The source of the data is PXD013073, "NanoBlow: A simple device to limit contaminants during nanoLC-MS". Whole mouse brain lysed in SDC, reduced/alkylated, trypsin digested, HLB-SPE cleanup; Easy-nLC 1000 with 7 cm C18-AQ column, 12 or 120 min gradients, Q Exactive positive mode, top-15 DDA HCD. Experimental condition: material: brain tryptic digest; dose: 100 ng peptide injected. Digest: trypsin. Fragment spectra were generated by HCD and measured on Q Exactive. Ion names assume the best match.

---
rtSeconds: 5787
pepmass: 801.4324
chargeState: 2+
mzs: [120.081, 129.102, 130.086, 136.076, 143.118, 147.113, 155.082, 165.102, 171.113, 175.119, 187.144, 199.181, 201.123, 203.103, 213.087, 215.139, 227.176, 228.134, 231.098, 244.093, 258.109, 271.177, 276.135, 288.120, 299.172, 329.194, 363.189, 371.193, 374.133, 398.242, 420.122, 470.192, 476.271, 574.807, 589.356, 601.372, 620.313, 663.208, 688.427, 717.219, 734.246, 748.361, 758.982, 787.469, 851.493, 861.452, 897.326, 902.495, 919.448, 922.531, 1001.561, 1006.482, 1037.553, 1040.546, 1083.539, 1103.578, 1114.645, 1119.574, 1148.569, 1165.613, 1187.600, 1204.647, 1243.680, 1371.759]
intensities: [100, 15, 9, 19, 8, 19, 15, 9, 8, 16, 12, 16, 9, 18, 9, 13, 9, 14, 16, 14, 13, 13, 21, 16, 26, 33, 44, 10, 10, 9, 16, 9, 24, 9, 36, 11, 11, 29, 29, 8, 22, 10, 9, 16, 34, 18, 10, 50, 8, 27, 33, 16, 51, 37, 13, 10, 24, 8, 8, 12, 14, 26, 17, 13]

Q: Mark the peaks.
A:
y1 147.113
y6 620.313
y7 748.361
y8 861.452
y10 1103.578
b2 171.113
b3 228.134
b4 299.172
b5 398.242
y1-H2O 129.102
y1-NH3 130.086
y11-NH3 1187.600
a2 143.118
a4 271.177

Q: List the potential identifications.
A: VAGAVTELIQAAEAMK
Confidence: 99%

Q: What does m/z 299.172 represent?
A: Peak at m/z 299.172, assigned b4: the first 4 residues (VAGA), charge 1+.

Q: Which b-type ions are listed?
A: b2, b3, b4 and b5.